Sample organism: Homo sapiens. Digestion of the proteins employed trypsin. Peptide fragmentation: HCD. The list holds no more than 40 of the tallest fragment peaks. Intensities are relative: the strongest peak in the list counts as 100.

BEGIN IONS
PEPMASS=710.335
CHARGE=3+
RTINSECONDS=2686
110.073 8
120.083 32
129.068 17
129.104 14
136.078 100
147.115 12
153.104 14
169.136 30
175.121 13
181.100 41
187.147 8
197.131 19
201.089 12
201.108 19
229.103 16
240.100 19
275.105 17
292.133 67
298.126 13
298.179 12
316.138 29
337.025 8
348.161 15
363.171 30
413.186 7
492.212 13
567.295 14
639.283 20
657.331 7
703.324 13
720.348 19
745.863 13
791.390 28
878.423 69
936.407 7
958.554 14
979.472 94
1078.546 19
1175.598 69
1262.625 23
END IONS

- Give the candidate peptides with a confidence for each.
  YQAEFPMSPVTSAHSGTYR (very strong, 99%)

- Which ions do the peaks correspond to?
  175.121 is y1, 720.348 is y6, 791.390 is y7, 878.423 is y8, 979.472 is y9, 1078.546 is y10, 1175.598 is y11, 1262.625 is y12, 745.863 is y14^2, 292.133 is b2, 363.171 is b3, 492.212 is b4, 639.283 is b5, 703.324 is y6-17, 275.105 is b2-17, 936.407 is b8-18, 169.136 is int PV-28, 197.131 is int PV, 201.089 is int AE, 201.108 is int PM-28, 229.103 is int PM, 298.126 is int PMS-18, 298.179 is int PVT, 316.138 is int PMS, 348.161 is int AEF, 110.073 is imm H, 120.083 is imm F, 136.078 is imm Y

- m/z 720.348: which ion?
  That's y6 at m/z 720.348, in other words the last 6 residues (HSGTYR), charge 1+.

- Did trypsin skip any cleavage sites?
  No, none.

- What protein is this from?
  Leukocyte immunoglobulin-like receptor subfamily A member 1 (LILRA1, O75019), residues 378 to 396.